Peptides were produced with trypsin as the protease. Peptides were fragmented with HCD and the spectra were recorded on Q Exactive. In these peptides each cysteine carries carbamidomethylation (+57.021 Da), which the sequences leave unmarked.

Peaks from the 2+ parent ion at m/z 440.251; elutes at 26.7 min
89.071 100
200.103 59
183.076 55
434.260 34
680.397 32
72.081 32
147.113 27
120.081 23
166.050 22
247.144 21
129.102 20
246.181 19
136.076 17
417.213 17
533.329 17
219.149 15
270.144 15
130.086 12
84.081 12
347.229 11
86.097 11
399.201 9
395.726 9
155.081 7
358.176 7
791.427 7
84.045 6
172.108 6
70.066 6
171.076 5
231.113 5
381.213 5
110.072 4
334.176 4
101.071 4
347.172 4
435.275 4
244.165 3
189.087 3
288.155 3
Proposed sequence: AQFVSTVK
Estimated confidence: almost certain
Chemical formula: C40H66N10O12 | Calculated mass: 878.4862 Da | Bonds covered: 6 of 7 | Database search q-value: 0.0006
Fragment assignments: 72.081 V immonium, 84.045 Q-NH3 immonium, 84.081 K-NH3 immonium, 101.071 Q immonium, 120.081 F immonium, 129.102 y1-H2O, 130.086 y1-NH3, 147.113 y1, 171.076 ST-H2O internal, 172.108 a2, 183.076 b2-NH3, 189.087 ST internal, 200.103 b2, 219.149 FV-CO internal, 246.181 y2, 247.144 FV internal, 270.144 VST-H2O internal, 288.155 VST internal, 334.176 FVS internal, 347.172 b3, 347.229 y3, 395.726 y7-H2O++, 434.260 y4, 533.329 y5, 680.397 y6, 791.427 y7-NH3